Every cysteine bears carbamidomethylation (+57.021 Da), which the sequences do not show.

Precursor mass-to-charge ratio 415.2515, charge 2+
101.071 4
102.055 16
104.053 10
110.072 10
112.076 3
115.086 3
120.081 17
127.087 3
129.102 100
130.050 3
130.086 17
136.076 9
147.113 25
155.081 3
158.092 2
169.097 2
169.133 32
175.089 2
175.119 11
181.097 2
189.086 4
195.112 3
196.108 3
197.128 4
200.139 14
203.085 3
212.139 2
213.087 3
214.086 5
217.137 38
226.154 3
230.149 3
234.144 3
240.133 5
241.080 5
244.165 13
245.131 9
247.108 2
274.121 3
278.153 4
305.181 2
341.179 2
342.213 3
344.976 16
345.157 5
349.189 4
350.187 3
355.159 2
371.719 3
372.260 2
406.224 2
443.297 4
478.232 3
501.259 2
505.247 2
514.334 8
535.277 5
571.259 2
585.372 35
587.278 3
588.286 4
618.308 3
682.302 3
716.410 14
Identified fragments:
104.053 → imm(M)
129.102 → y1-H2O
130.086 → y1-NH3
147.113 → y1
217.137 → a2
226.154 → y2-H2O
244.165 → y2
245.131 → b2
274.121 → int. MAA
342.213 → int. AAAK
345.157 → int. MAAA
372.260 → y3
443.297 → y4
514.334 → y5
585.372 → y6
716.410 → y7
Best candidate: IMAAAKPK
Est. probability: 0.99
Calculated mass: 828.4891 Da
Mass error: -0.8 ppm
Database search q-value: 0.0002
Protein match: G-protein coupled receptor 39 (Gpr39, Q5U431)
Protein's organism: Mus musculus
Observed mass: 828.488 Da

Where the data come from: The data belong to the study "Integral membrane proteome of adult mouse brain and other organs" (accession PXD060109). The sample is from Mus musculus. Sample details: genotype: wild type; material: intestine; extract: integral membrane fraction (carbonate-extracted); time: adult. Proteins were subjected to digestion with trypsin.